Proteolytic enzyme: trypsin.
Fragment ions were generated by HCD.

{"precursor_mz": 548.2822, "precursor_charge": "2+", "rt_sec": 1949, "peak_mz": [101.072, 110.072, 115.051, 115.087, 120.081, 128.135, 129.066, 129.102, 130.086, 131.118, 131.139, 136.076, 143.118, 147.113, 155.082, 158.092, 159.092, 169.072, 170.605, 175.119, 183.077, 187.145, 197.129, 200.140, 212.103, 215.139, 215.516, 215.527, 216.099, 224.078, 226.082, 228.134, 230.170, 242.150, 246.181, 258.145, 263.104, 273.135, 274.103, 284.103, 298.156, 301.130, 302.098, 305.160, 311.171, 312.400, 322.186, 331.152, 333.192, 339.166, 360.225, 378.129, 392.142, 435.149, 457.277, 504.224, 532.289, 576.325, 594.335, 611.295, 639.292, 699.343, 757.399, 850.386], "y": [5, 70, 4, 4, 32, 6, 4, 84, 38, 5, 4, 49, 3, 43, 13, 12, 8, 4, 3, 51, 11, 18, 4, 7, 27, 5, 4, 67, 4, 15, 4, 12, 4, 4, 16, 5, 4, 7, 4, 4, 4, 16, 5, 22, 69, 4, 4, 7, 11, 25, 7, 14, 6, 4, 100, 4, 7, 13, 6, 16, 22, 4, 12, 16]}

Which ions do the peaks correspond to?
Q immonium at 101.07, H immonium at 110.07, AG internal at 129.07, y1-H2O at 129.10, y1-NH3 at 130.09, Y immonium at 136.08, y1 at 147.11, a2 at 155.08, b2 at 183.08, a3 at 212.10, AGV internal at 228.13, y2 at 246.18, YH-CO internal at 273.14, YH internal at 301.13, a4 at 311.17, b4 at 339.17, y3 at 360.23, y4 at 457.28, y5 at 594.34, a6 at 611.30, b6 at 639.29, y6 at 757.40, b8 at 850.39

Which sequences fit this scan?
[-17.0265]-QAGVYHPNVK - 99%

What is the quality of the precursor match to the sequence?
The computed m/z is 548.2827; the error is therefore -1.0 ppm.